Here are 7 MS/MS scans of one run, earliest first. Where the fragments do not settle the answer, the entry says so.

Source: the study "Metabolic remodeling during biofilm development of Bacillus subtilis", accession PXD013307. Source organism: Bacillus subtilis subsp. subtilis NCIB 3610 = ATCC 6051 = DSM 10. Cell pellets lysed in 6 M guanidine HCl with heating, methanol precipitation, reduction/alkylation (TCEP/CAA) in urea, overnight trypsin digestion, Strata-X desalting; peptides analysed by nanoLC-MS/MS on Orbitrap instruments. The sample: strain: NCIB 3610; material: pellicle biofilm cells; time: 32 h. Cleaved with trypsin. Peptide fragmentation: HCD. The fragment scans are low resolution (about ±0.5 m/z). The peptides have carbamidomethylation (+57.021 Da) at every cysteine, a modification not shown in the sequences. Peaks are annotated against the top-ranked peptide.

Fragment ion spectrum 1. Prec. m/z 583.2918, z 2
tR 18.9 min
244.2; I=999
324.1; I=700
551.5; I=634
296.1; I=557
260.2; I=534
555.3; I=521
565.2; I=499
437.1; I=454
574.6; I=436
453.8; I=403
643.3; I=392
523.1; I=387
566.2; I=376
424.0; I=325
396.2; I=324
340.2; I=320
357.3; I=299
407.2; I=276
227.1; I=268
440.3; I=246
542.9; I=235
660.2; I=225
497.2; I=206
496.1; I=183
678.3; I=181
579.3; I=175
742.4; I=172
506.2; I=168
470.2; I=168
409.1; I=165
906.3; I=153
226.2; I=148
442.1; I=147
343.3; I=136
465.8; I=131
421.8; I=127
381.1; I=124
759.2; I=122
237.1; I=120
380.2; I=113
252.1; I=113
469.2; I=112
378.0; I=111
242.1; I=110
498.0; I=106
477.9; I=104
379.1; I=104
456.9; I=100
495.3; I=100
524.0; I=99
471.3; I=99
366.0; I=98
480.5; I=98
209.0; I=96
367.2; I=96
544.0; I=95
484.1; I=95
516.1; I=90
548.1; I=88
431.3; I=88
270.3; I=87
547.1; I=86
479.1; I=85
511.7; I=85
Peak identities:
| m/z | ion |
|---|---|
| 260.2 | y2 |
| 574.6 | p-H2O++ |
| 453.8 | b8++ |
| 643.3 | y5 |
| 523.1 | b5 |
| 424.0 | b4 |
| 407.2 | y3 |
| 440.3 | y7++ |
| 660.2 | b6 |
| 742.4 | y6 |
| 506.2 | y4 |
| 906.3 | b8 |
| 759.2 | b7 |
| 242.1 | y2-H2O |
| 524.0 | b5 13C |
Candidates, best first:
  GDNHVHVM(ox)IK [near certain]
Mods: oxidation on M8 | Elemental formula: C49H80N16O15S | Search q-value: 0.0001 | Measured neutral mass: 1164.569 Da

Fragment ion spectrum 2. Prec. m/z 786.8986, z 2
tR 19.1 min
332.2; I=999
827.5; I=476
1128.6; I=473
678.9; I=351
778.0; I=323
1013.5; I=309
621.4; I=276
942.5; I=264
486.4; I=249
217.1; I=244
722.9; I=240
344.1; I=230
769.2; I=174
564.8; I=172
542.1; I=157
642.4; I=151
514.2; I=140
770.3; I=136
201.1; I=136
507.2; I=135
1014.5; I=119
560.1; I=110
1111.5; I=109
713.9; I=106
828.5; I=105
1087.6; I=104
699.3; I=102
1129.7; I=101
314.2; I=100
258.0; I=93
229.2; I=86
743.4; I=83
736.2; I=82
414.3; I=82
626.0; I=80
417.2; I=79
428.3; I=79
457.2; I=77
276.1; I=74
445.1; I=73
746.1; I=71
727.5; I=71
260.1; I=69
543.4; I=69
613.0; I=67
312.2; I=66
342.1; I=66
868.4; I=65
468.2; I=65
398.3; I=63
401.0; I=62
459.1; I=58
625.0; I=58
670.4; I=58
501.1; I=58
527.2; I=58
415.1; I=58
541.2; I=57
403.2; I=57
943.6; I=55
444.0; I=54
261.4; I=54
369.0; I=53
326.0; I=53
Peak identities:
| m/z | ion |
|---|---|
| 332.2 | b3 |
| 827.5 | y7 |
| 1128.6 | y10 |
| 678.9 | y12++ |
| 778.0 | p-H2O++ |
| 1013.5 | y9 |
| 621.4 | y11++ |
| 942.5 | y8 |
| 486.4 | y4 |
| 217.1 | b2 |
| 564.8 | y10++ |
| 542.1 | b5-H2O |
| 642.4 | y5 |
| 507.2 | y9++ |
| 1014.5 | y9 13C |
| 560.1 | b5 |
| 1111.5 | y10-NH3 |
| 713.9 | b13++ |
| 828.5 | y7 13C |
| 1087.6 | b10 |
| 1129.7 | y10 13C |
| 314.2 | b3-H2O |
| 258.0 | y2-H2O |
| 414.3 | y7++ |
| 417.2 | a4 |
| 276.1 | y2 |
| 445.1 | b4 |
| 468.2 | y4-H2O |
| 943.6 | y8 13C |
Candidates, best first:
  TDDLDADGKRPIEK [near certain]
Mods: none | Elemental formula: C65H109N19O26 | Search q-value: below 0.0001 | Measured neutral mass: 1571.783 Da

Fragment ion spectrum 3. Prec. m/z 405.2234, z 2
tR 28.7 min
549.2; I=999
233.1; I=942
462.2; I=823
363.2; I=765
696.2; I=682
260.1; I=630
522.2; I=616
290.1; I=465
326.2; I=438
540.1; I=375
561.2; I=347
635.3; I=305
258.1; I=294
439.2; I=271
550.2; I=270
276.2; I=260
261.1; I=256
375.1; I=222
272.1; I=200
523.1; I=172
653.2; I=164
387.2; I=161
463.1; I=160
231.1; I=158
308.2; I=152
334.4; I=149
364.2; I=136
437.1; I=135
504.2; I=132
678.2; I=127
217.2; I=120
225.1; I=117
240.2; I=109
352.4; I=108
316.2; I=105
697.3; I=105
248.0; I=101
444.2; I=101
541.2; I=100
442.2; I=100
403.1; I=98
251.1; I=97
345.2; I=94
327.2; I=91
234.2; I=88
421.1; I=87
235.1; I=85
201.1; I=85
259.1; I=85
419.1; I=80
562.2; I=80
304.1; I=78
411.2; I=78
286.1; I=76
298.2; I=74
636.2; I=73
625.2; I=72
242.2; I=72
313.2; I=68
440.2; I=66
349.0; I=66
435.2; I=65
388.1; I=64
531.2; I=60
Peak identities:
| m/z | ion |
|---|---|
| 549.2 | y5 |
| 233.1 | a2 |
| 462.2 | y4 |
| 696.2 | y6 |
| 260.1 | y2 |
| 375.1 | y3 |
| 463.1 | y4 13C |
| 678.2 | y6-H2O |
| 697.3 | y6 13C |
| 444.2 | y4-H2O |
| 242.2 | y2-H2O |
| 435.2 | b4 |
| 531.2 | y5-H2O |
Candidates, best first:
  LFSSDIK [near certain]
Mods: none | Elemental formula: C37H60N8O12 | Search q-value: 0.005 | Measured neutral mass: 808.432 Da

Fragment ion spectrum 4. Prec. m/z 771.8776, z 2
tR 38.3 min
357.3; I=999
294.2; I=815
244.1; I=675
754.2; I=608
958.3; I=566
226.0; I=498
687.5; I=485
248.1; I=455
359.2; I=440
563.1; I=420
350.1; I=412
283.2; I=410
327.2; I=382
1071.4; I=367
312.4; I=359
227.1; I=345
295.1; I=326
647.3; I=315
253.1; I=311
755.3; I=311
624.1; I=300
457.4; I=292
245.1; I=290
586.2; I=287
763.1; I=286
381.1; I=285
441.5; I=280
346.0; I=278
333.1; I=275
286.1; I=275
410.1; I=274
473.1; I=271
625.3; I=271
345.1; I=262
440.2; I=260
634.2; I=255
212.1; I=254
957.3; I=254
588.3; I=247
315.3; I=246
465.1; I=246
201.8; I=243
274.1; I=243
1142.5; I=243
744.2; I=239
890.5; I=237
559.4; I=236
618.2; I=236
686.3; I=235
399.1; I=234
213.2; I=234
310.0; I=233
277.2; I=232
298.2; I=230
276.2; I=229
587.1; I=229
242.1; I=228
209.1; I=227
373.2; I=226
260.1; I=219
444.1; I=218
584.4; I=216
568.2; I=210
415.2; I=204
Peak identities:
| m/z | ion |
|---|---|
| 294.2 | y2 |
| 244.1 | b2 |
| 754.2 | b8-H2O or y6-NH3 |
| 226.0 | b2-H2O |
| 283.2 | b3-H2O |
| 624.1 | y5 |
| 586.2 | b6 |
| 763.1 | p-H2O++ |
| 473.1 | b5 |
| 957.3 | y8 |
| 277.2 | y2-NH3 |
| 276.2 | y2-H2O |
| 568.2 | b6-H2O |
Candidates, best first:
  KDGTAIADFSNEFK [very likely]
Mods: none | Elemental formula: C68H103N17O24 | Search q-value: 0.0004 | Measured neutral mass: 1541.741 Da

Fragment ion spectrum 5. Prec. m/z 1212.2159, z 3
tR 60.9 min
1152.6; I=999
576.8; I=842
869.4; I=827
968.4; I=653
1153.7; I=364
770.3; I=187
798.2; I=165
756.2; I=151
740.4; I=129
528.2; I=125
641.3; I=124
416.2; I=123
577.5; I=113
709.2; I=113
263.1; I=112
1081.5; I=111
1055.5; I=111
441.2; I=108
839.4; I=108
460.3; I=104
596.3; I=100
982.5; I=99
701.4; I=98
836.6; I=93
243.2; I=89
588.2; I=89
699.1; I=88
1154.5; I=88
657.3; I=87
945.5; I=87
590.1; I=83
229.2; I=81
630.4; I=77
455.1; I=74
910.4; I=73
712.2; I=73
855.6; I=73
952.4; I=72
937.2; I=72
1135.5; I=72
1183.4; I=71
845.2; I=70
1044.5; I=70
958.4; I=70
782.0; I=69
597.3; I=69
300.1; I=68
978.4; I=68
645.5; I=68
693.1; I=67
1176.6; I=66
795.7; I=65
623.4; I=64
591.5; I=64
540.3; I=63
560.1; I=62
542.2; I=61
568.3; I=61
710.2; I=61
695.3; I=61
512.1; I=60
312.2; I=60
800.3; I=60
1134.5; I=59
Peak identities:
| m/z | ion |
|---|---|
| 1152.6 | y12 |
| 576.8 | y12++ |
| 1153.7 | y12 13C |
| 528.2 | y11++ |
| 1055.5 | y11 |
| 839.4 | y9-H2O |
| 460.3 | y4 |
| 588.2 | a6 |
| 945.5 | b17++ |
| 630.4 | y6 |
| 1135.5 | y12-NH3 |
| 958.4 | y10 |
| 1176.6 | b21++ |
| 800.3 | y8 |
Candidates, best first:
  EAGNDEAHLM(ox)DEDFVEALEYGMPPTGGLGIGIDR [likely]
  EAGNDEAHLMDEDFVEALEYGM(ox)PPTGGLGIGIDR [long shot]
The peaks do not settle the modification site.
Measured neutral mass: 3633.626 Da

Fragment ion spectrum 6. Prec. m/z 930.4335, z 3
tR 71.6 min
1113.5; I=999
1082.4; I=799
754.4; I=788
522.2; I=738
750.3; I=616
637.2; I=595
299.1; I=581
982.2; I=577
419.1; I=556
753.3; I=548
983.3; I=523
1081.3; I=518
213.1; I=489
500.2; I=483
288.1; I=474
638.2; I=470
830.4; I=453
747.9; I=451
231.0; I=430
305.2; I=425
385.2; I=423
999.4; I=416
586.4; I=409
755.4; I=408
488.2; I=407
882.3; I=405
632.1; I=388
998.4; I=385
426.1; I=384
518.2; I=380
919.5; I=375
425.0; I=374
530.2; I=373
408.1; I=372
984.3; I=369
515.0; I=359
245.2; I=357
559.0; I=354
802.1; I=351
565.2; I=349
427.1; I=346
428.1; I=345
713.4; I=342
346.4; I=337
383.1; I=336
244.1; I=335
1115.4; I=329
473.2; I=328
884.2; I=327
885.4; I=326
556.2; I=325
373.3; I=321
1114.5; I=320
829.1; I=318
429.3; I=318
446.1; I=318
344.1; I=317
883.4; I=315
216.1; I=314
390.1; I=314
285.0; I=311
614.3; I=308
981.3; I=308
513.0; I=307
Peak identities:
| m/z | ion |
|---|---|
| 1113.5 | y9 |
| 522.2 | y4 |
| 750.3 | y6 |
| 637.2 | y5 |
| 288.1 | y2 |
| 998.4 | y8 |
| 1114.5 | y9 13C |
| 446.1 | b4 |
Candidates, best first:
  TNTEMGNVQAVMDGDIDTFIDAYLR [very likely]
Mods: none | Elemental formula: C118H185N31O43S2 | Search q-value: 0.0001 | Measured neutral mass: 2788.279 Da

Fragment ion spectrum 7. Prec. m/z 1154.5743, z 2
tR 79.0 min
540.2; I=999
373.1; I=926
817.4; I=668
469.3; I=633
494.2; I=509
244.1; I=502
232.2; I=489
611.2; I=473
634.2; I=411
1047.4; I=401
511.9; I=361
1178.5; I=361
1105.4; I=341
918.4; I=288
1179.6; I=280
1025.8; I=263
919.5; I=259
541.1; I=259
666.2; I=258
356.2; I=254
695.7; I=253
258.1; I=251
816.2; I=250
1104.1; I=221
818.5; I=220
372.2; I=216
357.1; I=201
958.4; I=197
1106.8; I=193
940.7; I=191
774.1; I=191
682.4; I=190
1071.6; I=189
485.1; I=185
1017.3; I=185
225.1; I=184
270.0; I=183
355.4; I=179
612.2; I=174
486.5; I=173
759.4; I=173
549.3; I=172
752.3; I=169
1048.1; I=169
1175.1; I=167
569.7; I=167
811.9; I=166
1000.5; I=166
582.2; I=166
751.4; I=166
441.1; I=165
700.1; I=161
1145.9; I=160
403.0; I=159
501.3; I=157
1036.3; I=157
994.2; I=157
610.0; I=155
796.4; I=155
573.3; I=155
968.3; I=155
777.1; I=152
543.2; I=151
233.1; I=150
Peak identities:
| m/z | ion |
|---|---|
| 540.2 | b5 |
| 817.4 | y7 |
| 469.3 | b4 |
| 494.2 | y4 |
| 232.2 | y2 |
| 611.2 | b6 |
| 1047.4 | y9 |
| 1178.5 | y10 |
| 918.4 | y8 |
| 1179.6 | y10 13C |
| 541.1 | b5 13C |
| 818.5 | y7 13C |
| 1017.3 | b9 |
| 612.2 | b6 13C |
| 441.1 | a4 |
Candidates, best first:
  (pyro)-QFPLAAYQDLMETPLIFDGR [near certain]
Mods: cyclisation to pyroglutamate on the N-terminus | Elemental formula: C107H158N24O31S | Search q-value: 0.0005 | Measured neutral mass: 2307.134 Da